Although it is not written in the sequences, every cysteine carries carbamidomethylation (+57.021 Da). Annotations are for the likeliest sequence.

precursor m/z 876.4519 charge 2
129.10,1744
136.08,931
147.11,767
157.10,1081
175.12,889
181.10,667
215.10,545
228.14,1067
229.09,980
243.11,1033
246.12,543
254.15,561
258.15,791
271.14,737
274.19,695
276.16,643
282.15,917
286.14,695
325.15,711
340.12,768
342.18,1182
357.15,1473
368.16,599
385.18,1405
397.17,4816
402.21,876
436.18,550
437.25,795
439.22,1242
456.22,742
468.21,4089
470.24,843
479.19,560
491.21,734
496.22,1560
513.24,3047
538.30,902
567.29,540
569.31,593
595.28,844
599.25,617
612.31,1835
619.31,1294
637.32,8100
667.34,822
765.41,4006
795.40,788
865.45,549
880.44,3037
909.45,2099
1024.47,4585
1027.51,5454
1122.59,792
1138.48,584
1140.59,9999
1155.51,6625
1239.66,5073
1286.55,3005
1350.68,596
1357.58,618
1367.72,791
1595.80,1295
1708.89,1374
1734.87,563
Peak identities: 129.10 [a1], 136.08 [imm Y], 147.11 [y1], 157.10 [b1], 228.14 [QV internal], 229.09 [NN internal], 243.11 [NQ internal], 258.15 [y2-H2O], 271.14 [b2], 276.16 [y2], 342.18 [NQV internal], 357.15 [NNQ internal], 368.16 [b3-NH3], 385.18 [b3], 439.22 [y3], 456.22 [NNQV internal], 491.21 [PTYE internal], 496.22 [b4-NH3], 513.24 [b4], 595.28 [b5-NH3], 612.31 [b5], 619.31 [y5-H2O], 637.32 [y5], 765.41 [y6], 880.44 [y7], 1027.51 [y8], 1122.59 [y9-H2O], 1140.59 [y9], 1239.66 [y10], 1350.68 [y11-NH3], 1367.72 [y11], 1595.80 [y13]
Peptide matches:
1. [Carbamyl]-LNNQVLFDKPTYEK, probability 85%
Elemental formula: C79H122N20O25; Calculated monoisotopic mass: 1750.8890 Da; Error: +0.1 ppm; Matched intensity: 60%; Backbone bonds with an ion: 12 of 13; Neutral mass: 1750.889 Da; Order not shown by the fragments: P10-T11

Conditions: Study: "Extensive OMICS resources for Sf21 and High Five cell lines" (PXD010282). Organisms in this study: Spodoptera frugiperda and Trichoplusia ni. The digesting enzyme was trypsin. The software merged each recognised isotope cluster into one peak at charge 1.